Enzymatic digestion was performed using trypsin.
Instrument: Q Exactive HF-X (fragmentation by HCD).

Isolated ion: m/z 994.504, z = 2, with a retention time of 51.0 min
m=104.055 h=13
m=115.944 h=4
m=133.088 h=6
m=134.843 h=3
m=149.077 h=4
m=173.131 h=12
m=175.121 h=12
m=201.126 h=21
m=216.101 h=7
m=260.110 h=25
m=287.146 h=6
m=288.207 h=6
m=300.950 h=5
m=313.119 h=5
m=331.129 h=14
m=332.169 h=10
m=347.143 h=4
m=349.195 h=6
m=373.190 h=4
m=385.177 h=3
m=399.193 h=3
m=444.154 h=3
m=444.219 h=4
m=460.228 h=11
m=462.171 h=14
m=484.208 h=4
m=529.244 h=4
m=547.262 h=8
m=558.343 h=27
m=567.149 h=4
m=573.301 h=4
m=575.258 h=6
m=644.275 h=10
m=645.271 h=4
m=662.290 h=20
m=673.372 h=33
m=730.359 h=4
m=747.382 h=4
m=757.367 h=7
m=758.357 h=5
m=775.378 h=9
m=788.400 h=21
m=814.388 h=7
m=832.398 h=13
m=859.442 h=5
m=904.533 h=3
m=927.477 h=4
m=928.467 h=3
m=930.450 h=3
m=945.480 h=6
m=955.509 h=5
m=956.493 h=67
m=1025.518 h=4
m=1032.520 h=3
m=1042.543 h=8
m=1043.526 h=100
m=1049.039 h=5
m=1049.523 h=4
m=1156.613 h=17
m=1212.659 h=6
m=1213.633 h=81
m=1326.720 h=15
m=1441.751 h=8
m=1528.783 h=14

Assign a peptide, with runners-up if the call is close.
SLMQSDIGISPAN[+0.9840]DGNVIR
Assignment confidence: 99%

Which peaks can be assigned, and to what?
y1 (175.12) | y2 (288.21) | y5 (558.34) | y6 (673.37) | y7 (788.40) | y8 (859.44) | y9 (956.49) | y10 (1043.53) | y11 (1156.61) | y12 (1213.63) | y13 (1326.72) | y14 (1441.75) | y15 (1528.78) | b2 (201.13) | b3 (332.17) | b4 (460.23) | b5 (547.26) | b6 (662.29) | b7 (775.38) | b8 (832.40) | b9 (945.48) | b10 (1032.52) | y10-H2O (1025.52) | b6-H2O (644.28) | b7-H2O (757.37) | b8-H2O (814.39) | b9-H2O (927.48) | a2 (173.13) | a7 (747.38) | int. QS (216.10) | int. MQ (260.11) | int. QSD-H2O (313.12) | int. QSD (331.13) | int. MQS (347.14) | int. MQSD (462.17) | imm(M) (104.06)

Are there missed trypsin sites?
It has none.

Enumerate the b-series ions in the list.
b2, b3, b4, b5, b6, b7, b8, b9 and b10.